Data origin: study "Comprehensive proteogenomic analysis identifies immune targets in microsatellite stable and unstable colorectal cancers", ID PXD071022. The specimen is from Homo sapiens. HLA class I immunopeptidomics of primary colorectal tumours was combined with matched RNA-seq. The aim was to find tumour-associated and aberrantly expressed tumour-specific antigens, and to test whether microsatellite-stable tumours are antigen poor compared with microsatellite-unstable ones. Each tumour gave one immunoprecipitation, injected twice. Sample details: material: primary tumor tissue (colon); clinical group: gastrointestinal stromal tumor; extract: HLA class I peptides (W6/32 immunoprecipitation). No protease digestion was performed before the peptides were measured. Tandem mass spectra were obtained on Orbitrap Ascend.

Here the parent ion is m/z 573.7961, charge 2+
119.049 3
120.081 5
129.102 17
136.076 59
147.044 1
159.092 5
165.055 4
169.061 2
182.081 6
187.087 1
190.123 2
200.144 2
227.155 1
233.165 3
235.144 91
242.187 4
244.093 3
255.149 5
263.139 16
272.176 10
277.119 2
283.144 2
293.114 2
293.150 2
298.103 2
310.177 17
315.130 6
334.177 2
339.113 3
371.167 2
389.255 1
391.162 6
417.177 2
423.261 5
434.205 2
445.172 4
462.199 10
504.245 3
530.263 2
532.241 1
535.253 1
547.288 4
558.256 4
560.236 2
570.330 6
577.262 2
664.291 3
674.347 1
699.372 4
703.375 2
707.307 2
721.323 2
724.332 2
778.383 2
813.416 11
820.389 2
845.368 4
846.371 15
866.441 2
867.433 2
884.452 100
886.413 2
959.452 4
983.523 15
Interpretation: YVANEFLKY, probability 0.99
Mods: none | Theoretical neutral mass: 1145.5757 Da | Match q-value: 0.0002 | Source protein: Fibroleukin (FGL2, Q14314) | Precursor neutral mass: 1145.578 Da | Residues whose order the peaks leave open: none
Identified fragments: 120.081 (imm(F)), 136.076 (imm(Y)), 182.081 (y1), 235.144 (a2), 242.187 (int. LK), 244.093 (int. NE), 263.139 (b2), 277.119 (int. EF), 293.150 (y2-NH3), 310.177 (y2), 315.130 (int. ANE), 334.177 (b3), 389.255 (int. FLK), 391.162 (int. NEF), 423.261 (y3), 462.199 (int. ANEF), 504.245 (int. NEFL), 560.236 (b5-NH3), 570.330 (y4), 577.262 (b5), 699.372 (y5), 707.307 (b6-NH3), 724.332 (b6), 813.416 (y6), 820.389 (b7-NH3), 866.441 (y7-H2O), 867.433 (y7-NH3), 884.452 (y7), 983.523 (y8)